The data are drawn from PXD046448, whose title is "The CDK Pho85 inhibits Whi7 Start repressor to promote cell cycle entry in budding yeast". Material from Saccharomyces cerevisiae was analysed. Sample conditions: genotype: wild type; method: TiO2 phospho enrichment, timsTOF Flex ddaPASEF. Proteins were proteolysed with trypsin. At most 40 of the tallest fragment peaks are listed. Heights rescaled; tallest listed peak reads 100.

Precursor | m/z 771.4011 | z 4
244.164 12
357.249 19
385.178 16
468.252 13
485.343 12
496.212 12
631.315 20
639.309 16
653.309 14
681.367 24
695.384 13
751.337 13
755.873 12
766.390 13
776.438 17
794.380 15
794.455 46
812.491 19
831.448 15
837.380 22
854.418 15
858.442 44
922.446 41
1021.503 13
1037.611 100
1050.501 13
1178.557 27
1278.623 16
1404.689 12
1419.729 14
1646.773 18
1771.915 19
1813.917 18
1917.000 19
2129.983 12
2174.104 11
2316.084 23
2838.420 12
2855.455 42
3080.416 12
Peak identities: 244.16 = y2 +PK, 357.25 = y3 +I, 485.34 = y4 +K, 812.49 = y7 +NNV, 1037.61 = y9 +PQ, 2855.46 = y23, 695.38 = b6, 858.44 = b7 +Y, 1021.50 = b8 +Y, 639.31 = b10++ +QQ, 1917.00 = y16-NH3, 2838.42 = y23-NH3, 1419.73 = y23-NH3++, 468.25 = internal PQKN, 631.32 = internal PQKNY, 681.37 = internal PQNNVK, 794.38 = internal PQKNYY
Potential peptides:
1) NLPQKNYYQQQQQQQQPQNNVKIPK: 0.90
Matched intensity: 49% | Bonds covered: 10 of 24 | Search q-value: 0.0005 | Protein's organism: Saccharomyces cerevisiae | Precursor neutral mass: 3081.575 Da | Residues whose order the peaks leave open: N1-L2, P3-N6, P17-Q18, N19-V21, P24-K25